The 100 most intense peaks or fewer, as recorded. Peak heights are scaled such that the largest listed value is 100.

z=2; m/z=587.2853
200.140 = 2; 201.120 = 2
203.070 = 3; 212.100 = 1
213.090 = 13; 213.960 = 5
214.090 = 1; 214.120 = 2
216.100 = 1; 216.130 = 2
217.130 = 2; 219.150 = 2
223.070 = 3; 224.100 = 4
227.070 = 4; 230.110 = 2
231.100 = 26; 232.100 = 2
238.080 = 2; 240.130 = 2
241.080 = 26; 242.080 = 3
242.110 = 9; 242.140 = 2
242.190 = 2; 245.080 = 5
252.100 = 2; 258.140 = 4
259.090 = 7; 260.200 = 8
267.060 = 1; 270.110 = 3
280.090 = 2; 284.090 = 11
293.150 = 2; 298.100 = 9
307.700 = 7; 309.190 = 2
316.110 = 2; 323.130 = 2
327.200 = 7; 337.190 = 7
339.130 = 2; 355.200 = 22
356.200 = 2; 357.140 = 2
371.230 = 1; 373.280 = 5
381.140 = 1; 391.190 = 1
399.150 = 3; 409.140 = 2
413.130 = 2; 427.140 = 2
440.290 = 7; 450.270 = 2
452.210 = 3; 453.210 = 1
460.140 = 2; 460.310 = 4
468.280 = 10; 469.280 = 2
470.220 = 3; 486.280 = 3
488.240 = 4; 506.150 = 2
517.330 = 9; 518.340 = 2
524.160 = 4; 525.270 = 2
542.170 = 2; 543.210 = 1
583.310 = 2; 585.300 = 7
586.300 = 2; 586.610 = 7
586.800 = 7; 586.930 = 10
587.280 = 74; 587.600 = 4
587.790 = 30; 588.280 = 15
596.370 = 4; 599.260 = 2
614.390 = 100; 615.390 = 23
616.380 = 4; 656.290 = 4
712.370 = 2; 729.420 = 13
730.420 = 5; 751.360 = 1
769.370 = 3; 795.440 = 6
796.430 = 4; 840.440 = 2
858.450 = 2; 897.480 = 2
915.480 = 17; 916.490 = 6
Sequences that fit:
#1 EEGEDPGSLIK - 0.99
PTMs: none; Molecular formula: C49H80N12O21; Calculated mass: 1172.5561 Da; Precursor error: -0.0 ppm; Intensity explained: 56%; Backbone bonds with an ion: 8 of 10; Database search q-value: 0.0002; Source protein: Transmembrane protein 205 (Tmem205, A6JNV8); Protein positions: 2-12; Species: Rattus norvegicus; Order not shown by the fragments: I10-K11
Fragment annotation: 614.390: y6, 587.280: precursor^2, 241.080: b2-18, 231.100: a2, 615.390: y6 isotope, 915.480: y9, 729.420: y7, 468.280: internal PGSLI, 517.330: y5, 298.100: b3-18, 260.200: y2, 259.090: b2, 307.700: y6^2, 916.490: y9 isotope, 730.420: y7 isotope, 373.280: y3, 596.370: y6-18, 460.310: y4, 399.150: internal GEDP, 270.110: internal DPG, 469.280: internal PGSLI isotope, 542.170: b5-18, 840.440: y8-18, 427.140: b4-18, 897.480: y9-18, 357.140: internal DPGS, 316.110: b3, 858.450: y8, 371.230: internal GSLI

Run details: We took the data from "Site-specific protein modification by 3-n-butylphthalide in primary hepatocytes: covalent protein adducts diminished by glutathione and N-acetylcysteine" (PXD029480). Sample source (organism): Rattus norvegicus. Proteolysis: trypsin. MS used: Q Exactive HF-X.